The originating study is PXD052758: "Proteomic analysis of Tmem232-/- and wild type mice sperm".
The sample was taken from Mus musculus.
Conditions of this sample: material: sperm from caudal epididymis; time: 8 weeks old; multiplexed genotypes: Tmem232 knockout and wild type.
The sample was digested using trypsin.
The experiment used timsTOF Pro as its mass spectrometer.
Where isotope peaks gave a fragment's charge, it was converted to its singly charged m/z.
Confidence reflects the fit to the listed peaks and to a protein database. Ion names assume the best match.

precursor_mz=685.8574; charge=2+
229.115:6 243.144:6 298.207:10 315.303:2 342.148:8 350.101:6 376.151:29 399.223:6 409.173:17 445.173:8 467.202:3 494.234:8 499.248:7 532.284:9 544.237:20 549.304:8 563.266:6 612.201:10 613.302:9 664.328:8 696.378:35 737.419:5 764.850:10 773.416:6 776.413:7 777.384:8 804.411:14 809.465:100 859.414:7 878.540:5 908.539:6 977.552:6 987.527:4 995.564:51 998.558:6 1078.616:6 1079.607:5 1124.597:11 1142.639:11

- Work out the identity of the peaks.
  * 229.115 = b2
* 376.151 = b3
* 445.173 = b4-H2O
* 532.284 = y4-NH3
* 544.237 = b5-H2O
* 549.304 = y4
* 696.378 = y5
* 804.411 = b7-H2O
* 809.465 = y6
* 908.539 = y7
* 977.552 = y8-H2O
* 995.564 = y8
* 1124.597 = y9-H2O

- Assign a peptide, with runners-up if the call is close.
  DLM[+15.9949]SVIFNFIR (very strong, 99%)